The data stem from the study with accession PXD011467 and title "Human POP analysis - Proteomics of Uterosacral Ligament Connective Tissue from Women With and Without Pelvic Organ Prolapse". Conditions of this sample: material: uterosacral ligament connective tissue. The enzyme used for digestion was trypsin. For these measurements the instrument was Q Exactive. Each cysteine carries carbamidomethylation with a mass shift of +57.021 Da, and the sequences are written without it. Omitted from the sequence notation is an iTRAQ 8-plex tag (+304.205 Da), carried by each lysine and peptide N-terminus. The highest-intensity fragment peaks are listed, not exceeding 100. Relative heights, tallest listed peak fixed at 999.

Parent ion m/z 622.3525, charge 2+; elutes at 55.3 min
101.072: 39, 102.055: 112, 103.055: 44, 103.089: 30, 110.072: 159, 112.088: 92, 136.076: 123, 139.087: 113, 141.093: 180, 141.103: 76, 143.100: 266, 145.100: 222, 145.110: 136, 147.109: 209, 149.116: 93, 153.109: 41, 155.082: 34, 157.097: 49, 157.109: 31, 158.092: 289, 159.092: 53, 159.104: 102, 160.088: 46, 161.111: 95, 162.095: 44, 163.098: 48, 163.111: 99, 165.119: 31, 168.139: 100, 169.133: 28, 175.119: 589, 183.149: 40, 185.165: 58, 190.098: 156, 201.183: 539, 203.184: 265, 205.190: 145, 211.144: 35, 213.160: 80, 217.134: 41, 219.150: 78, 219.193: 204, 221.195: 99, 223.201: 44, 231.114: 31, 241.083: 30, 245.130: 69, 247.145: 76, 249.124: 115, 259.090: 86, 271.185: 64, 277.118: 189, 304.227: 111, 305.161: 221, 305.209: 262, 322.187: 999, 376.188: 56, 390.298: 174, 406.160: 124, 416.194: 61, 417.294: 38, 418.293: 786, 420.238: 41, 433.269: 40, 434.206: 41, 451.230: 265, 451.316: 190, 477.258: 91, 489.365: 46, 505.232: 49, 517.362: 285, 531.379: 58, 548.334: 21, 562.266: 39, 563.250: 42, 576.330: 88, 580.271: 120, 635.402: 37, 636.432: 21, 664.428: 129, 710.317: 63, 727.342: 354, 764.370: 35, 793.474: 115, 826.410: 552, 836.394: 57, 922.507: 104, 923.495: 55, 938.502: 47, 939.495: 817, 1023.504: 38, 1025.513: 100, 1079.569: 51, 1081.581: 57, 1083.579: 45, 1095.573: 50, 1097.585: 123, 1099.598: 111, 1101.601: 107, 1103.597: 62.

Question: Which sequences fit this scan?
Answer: IVFQ[+0.9840]EFR (0.99)

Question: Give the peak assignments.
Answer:
175.119  y1+
322.187  y2+
451.230  y3+
580.271  y4+
727.342  y5+
826.410  y6+
418.293  b1+
517.362  b2+
664.428  b3+
793.474  b4+
922.507  b5+
157.109  y1-H2O+
158.092  y1-NH3+
305.161  y2-NH3+
434.206  y3-NH3+
562.266  y4-H2O+
563.250  y4-NH3+
710.317  y5-NH3+
390.298  a1+
489.365  a2+
636.432  a3+
376.188  internal VFQ[+0.9840]
406.160  internal FQ[+0.9840]E
505.232  internal VFQ[+0.9840]E
102.055  imm(E)
112.088  imm(R-NH3)
305.209  whole tag

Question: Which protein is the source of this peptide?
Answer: Myosin-10 (MYH10, P35580), residues 719 to 725; it is shared, with other genes numbering 1.